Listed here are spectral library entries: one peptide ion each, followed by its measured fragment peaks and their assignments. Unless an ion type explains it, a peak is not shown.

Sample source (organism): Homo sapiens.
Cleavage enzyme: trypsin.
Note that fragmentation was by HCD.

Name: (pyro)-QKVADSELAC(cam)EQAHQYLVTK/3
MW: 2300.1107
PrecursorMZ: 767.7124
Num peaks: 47
101.071 8 imm. Q
102.055 13 imm. E
110.071 13 imm. H
129.102 100 y1-H2O
130.086 19 y1-NH3
133.043 7 imm. C(cam)
136.075 22 imm. Y
143.118 4 int. VA-CO
147.112 46 y1
171.112 4 int. VA
212.138 3 a2
222.123 20 b2-H2O
230.149 14 y2-H2O
240.133 73 b2
248.159 57 y2
286.137 4 int. VAD
311.204 5 a3
321.192 29 b3-H2O
339.202 42 b3
347.227 23 y3
382.241 5 a4
410.240 25 b4
460.312 6 y4
525.265 19 b5
623.375 6 y5
688.830 13 y11²⁺
723.329 4 b7-H2O
724.349 20 y12²⁺
741.336 5 b7
751.429 15 y6
761.709 4 prec-H2O³⁺
762.030 5 prec-NH3³⁺
780.893 15 y13²⁺
839.871 12 b15²⁺
845.409 14 y14²⁺
879.926 6 y15-H2O²⁺
888.484 16 y7
888.930 30 y15²⁺
921.400 14 b16²⁺
946.440 19 y16²⁺
959.521 6 y8
973.453 5 y17-NH3²⁺
977.941 7 b17²⁺
981.960 30 y17²⁺
1031.481 13 y18²⁺
1087.584 13 y9
1447.692 12 y12
Posterior probability: 99%

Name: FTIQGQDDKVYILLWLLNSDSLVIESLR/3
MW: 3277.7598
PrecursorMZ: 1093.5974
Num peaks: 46
120.081 9 imm. F
136.076 28 imm. Y
159.092 54 imm. W
175.119 23 y1
199.180 8 int. IL-CO
221.130 4 a2
227.176 8 int. IL
228.134 5 int. LN
231.113 6 b2-H2O
242.149 6 int. IQ
249.124 9 b2
249.161 5 int. YI-CO
272.176 9 int. LW-CO
277.155 8 int. YI
288.204 5 y2
300.172 27 int. LW
344.195 11 b3-H2O
375.235 49 y3
413.259 7 int. LLW
490.264 9 b4
504.279 67 y4
617.360 62 y5
648.320 9 b11²⁺
675.353 8 b6
704.857 44 b12²⁺
716.433 57 y6
752.394 6 b13-H2O²⁺
761.400 37 b13²⁺
761.903 53 b13²⁺ M+1
817.944 14 b14²⁺
829.510 20 y7
910.980 29 b15²⁺
916.546 58 y8
967.535 6 b16²⁺
1031.576 43 y9
1118.609 66 y10
1132.574 16 b10
1232.653 97 y11
1295.621 18 b11
1328.709 25 y12-NH3
1345.733 100 y12
1408.713 20 b12
1458.836 42 y13
1521.787 8 b13
1634.873 10 b14
1644.917 25 y14
Posterior probability: 99%

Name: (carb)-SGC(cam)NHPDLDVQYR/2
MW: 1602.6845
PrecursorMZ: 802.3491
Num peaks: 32
133.043 3 imm. C(cam)
136.076 2 imm. Y
158.093 4 y1-NH3
175.119 16 y1
213.087 3 int. PD
218.059 2 int. GC(cam)
224.115 7 int. NH-CO
228.134 3 int. VQ
252.110 5 int. NH
275.081 3 int. C(cam)N
321.156 5 y2-NH3
332.104 3 int. GC(cam)N
338.183 4 y2
348.099 2 b3
441.199 6 int. PDLD
466.241 5 y3
503.255 5 y8²⁺
562.779 5 y9-H2O²⁺
565.310 30 y4
571.205 10 a5
571.784 4 y9²⁺
582.172 3 b5-NH3
599.199 7 b5
668.324 3 int. PDLDVQ
680.337 6 y5
737.338 2 y12²⁺
793.422 22 y6
793.839 3 prec-NH3²⁺
908.448 10 y7
1005.501 100 y8
1022.368 3 b9-NH3
1142.561 8 y9
Posterior probability: 99%

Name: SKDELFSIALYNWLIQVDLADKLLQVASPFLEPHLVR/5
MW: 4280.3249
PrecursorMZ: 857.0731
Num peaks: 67
101.071 20 imm. Q
120.081 57 imm. F
136.075 56 imm. Y
159.091 53 imm. W
171.112 6 int. VA
173.128 10 int. SI-CO
175.118 16 y1
183.112 7 int. SI-H2O
185.127 6 int. IA
199.180 13 int. LI-CO
200.139 20 int. QV-CO
201.123 13 int. SI
216.134 6 b2
217.133 17 int. PF-CO
227.175 10 int. LI
228.134 12 int. QV
229.118 6 int. DL
242.149 39 int. IQ
244.129 6 int. KD
245.128 22 int. PF
273.135 9 int. NW-CO
274.186 7 y2
278.113 16 int. YN
301.129 12 int. NW
311.195 21 y5²⁺
341.217 6 int. IQV
355.233 9 int. LIQ
358.211 12 int. PFL
366.708 6 y6-H2O²⁺
387.269 7 y3
414.211 11 int. NWL
456.244 6 int. IQVD
464.192 7 int. YNW
487.252 11 b9-H2O²⁺
496.252 6 b9²⁺
554.318 73 y9²⁺
573.285 9 b5
577.274 9 int. LYNW
597.833 27 y10²⁺
621.382 87 y5
633.351 11 y11²⁺
682.882 9 y12²⁺
702.343 6 b6-H2O
720.356 16 b6
737.907 8 y13-H2O²⁺
738.397 9 y13-NH3²⁺
750.424 37 y6
784.387 9 b13²⁺
784.890 11 b13²⁺ M+1
789.386 8 b7-H2O
807.384 12 b7
863.507 31 y7
897.482 9 b15²⁺
902.451 8 b8-H2O
920.474 15 b8
991.508 24 b9
1010.580 21 y8
1104.595 23 b10
1107.627 100 y9
1131.122 9 y20²⁺
1180.674 12 y21²⁺
1194.659 44 y10
1244.684 8 y22²⁺
1265.701 32 y11
1267.673 15 b11
1364.770 9 y12
1381.707 14 b12
Posterior probability: 99%